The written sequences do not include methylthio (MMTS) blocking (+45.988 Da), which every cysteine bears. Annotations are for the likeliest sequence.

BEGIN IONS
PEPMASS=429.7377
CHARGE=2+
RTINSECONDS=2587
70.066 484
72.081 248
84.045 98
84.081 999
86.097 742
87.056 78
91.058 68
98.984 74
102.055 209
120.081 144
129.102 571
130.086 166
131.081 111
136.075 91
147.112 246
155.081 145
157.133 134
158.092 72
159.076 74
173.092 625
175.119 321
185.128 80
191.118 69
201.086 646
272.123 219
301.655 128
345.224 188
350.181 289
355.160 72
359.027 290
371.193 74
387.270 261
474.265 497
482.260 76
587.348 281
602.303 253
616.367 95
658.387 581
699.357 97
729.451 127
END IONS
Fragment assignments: 175.119: y(1); 345.224: y(3); 474.265: y(4); 587.348: y(5); 658.387: y(6); 201.086: b(2); 272.123: b(3); 158.092: y(1)-NH3; 173.092: a(2); 157.133: int. AI-CO; 185.128: int. AI; 72.081: Imm-V; 84.045: Imm-E-H2O; 86.097: Imm-L/I; 102.055: Imm-E
First choice: AEAIEVAR
ID confidence: almost certain, 99%
Bonds covered: 5 of 7 | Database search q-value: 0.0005 | Protein: 2-(3-amino-3-carboxypropyl)histidine synthase subunit 1 (DPH1, P40487) | Position in protein: 299-306

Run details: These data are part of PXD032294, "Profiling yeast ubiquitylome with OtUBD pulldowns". The sample under study is from Saccharomyces cerevisiae. Experimental condition: material: whole cell lysate, affinity pulldown eluate; medium: YPD; time: mid-exponential phase. Proteins were proteolysed with trypsin. Run on Q Exactive.